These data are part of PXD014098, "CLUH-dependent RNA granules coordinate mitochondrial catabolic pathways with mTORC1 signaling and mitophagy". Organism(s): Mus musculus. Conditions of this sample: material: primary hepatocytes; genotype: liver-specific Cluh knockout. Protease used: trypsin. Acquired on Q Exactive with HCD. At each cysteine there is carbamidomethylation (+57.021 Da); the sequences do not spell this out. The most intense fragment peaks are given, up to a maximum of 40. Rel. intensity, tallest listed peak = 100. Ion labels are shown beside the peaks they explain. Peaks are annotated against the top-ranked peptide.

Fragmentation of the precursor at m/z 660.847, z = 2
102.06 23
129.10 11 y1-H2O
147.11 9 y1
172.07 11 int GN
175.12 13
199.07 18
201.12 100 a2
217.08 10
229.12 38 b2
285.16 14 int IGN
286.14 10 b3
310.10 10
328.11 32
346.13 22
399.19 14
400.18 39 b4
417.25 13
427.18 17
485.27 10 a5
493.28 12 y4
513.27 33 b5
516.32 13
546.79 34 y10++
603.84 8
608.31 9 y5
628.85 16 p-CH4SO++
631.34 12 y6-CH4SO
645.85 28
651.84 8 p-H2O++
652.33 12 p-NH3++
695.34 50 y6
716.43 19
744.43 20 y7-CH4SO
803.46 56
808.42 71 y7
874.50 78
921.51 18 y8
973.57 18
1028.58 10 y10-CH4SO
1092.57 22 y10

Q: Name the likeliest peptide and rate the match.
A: DIGNIISDAM[+15.9949]KK
Estimated confidence: high, 99%
Runners-up: none